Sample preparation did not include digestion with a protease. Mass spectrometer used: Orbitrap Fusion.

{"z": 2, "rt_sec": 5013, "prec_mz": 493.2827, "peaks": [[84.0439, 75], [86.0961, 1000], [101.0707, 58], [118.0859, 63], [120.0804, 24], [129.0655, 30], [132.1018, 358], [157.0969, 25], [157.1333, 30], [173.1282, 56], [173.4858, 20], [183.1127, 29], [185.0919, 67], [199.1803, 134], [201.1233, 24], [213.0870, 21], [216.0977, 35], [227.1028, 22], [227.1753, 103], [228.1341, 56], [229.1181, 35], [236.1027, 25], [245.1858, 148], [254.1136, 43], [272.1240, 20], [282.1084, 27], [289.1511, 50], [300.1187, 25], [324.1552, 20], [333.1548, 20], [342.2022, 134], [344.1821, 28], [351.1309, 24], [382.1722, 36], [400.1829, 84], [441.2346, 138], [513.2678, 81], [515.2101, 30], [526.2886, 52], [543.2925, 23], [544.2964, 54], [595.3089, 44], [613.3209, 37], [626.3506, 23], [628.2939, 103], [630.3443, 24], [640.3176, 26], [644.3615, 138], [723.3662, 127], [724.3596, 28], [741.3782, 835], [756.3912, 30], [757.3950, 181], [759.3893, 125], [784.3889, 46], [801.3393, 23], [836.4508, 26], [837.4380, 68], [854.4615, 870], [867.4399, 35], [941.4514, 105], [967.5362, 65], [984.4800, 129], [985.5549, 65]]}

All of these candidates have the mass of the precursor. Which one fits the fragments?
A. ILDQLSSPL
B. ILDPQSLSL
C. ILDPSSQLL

Pick C, ILDPSSQLL. b and y ions matched: 7 for A, 6 for B and 10 for C.

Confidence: confident
Fragment ions: 132.10 -> y1 +L, 245.19 -> y2 +L, 644.36 -> y6, 759.39 -> y7 +D, 227.18 -> b2 +IL, 342.20 -> b3 +D, 526.29 -> b5 +PS, 613.32 -> b6 +S, 741.38 -> b7 +Q, 854.46 -> b8 +L, 626.35 -> y6-H2O, 595.31 -> b6-H2O, 723.37 -> b7-H2O, 836.45 -> b8-H2O, 837.44 -> b8-NH3, 199.18 -> a2, 985.55 -> precursor, 157.10 -> internal PS-CO, 185.09 -> internal PS, 201.12 -> internal LD-CO, 213.09 -> internal DP, 216.10 -> internal SQ, 229.12 -> internal LD, 254.11 -> internal PSS-H2O, 272.12 -> internal PSS, 282.11 -> internal DPS-H2O, 300.12 -> internal DPS, 400.18 -> internal PSSQ, 513.27 -> internal PSSQL, 84.04 -> immonium Q-NH3, 86.10 -> immonium L/I, 101.07 -> immonium Q